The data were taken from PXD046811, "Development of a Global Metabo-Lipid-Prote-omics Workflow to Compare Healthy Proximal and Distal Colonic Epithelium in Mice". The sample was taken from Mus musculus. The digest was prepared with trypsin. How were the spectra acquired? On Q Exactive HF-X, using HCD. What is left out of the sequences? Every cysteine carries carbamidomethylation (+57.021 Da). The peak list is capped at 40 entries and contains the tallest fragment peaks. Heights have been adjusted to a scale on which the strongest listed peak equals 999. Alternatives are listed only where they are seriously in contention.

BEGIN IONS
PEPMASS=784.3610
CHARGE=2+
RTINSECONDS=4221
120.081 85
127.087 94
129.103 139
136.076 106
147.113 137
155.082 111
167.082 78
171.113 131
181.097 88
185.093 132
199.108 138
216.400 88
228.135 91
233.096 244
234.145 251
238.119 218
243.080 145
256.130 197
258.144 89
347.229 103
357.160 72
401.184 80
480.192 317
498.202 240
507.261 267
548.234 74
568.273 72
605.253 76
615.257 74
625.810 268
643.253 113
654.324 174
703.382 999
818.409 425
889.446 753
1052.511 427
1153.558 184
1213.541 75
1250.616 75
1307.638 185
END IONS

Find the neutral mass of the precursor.
Evaluating 2 × (m/z − 1.00728) gives 1566.707 Da.

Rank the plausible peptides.
1. EMGPTYADPVCLSK: near certain

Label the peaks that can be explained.
127.087 [int. GP-CO], 129.103 [y1-H2O], 136.076 [Y immonium], 147.113 [y1], 155.082 [int. GP], 171.113 [int. PT-CO], 181.097 [int. PT-H2O], 199.108 [int. PT], 233.096 [a2], 234.145 [y2], 238.119 [int. GPT-H2O], 243.080 [b2-H2O], 256.130 [int. GPT], 347.229 [y3], 357.160 [int. PVC], 498.202 [b5-H2O], 507.261 [y4], 548.234 [int. PTYAD], 568.273 [y10-H2O++], 625.810 [y11++], 654.324 [y12++], 703.382 [y6], 818.409 [y7], 889.446 [y8], 1052.511 [y9], 1153.558 [y10], 1250.616 [y11], 1307.638 [y12]

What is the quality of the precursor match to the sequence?
The error is +1.0 ppm, given a calculated m/z of 784.3602.

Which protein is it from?
Ceruloplasmin (Cp, Q61147), residues 519 to 532.

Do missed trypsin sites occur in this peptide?
No missed sites.